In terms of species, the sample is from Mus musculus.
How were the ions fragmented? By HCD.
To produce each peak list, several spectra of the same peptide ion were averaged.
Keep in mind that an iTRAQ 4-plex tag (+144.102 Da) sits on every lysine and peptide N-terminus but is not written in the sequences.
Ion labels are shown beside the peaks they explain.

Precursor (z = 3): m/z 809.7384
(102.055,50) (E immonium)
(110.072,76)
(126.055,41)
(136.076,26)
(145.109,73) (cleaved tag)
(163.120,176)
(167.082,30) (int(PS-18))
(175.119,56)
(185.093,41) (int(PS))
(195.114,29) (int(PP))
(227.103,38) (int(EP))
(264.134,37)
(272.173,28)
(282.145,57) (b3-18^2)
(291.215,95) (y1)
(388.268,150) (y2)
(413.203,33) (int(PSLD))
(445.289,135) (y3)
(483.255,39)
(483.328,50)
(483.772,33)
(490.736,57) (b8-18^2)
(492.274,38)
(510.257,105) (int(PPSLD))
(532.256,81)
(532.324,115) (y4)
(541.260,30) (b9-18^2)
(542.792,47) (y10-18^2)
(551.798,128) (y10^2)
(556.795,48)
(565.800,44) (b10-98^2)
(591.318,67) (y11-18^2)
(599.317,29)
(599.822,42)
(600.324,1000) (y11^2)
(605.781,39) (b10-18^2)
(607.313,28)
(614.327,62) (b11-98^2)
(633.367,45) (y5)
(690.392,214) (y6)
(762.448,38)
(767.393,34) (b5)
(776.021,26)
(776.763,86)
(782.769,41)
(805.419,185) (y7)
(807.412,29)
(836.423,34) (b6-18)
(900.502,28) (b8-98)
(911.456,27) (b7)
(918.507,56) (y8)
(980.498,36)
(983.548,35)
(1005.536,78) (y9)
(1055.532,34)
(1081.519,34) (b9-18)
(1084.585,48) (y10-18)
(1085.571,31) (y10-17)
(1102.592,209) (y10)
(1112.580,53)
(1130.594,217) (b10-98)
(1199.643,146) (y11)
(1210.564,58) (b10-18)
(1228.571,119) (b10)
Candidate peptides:
#1 RLS(ph)SVSGSTEPPSLDGTSGPK (55%)
#2 RLSS(ph)VSGSTEPPSLDGTSGPK (30%)
#3 RLSSVS(ph)GSTEPPSLDGTSGPK (10%)
Source protein: Caskin-2 (Caskin2, Q8VHK1)